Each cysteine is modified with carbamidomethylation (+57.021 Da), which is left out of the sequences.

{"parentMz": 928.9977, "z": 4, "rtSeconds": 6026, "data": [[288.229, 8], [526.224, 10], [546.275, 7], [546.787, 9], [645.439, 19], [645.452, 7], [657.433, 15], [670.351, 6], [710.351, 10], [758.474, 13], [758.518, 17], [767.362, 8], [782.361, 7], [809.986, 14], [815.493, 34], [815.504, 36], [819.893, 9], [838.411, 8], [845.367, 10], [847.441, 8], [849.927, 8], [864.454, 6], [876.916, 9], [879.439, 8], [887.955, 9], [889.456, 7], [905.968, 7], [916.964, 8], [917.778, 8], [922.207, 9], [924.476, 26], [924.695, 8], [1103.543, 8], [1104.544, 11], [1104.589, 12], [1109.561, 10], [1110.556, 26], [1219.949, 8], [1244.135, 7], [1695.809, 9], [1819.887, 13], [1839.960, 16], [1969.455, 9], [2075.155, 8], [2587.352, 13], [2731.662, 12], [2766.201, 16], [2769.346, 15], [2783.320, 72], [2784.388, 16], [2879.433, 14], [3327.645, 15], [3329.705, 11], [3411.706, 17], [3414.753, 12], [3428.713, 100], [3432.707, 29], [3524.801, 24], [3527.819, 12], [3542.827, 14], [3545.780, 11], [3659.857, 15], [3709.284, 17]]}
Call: NADPQLAQATVTWNQNTNQFTLVGATIGTGVLAVAK (90%)
Modifications: none | Formula: C163H262N46O53 | Theoretical neutral mass: 3711.9220 Da | Bonds covered: 9 of 35 | From protein: Uncharacterized protein (A0A6M4B9K2) | Residues: 122-157 | Residues whose order the peaks leave open: N1-A2, D3-Q5, L6-A7, A9-V11, T12-Q15, N16-I27, G30-K36
Explained peaks:
mz,ion
657.433,y7
758.474,y8
815.504,y9
2075.155,y21
3527.819,y34
526.224,b5
710.351,b7
838.411,b8
1109.561,b11
2587.352,y25-NH3
924.476,prec-H2O^4+

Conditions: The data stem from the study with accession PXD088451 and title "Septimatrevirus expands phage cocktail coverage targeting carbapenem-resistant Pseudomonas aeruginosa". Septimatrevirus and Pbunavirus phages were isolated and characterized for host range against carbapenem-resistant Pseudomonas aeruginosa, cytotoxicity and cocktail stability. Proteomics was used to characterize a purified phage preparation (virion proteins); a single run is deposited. Proteins were proteolysed with trypsin. The spectra were recorded on timsTOF HT.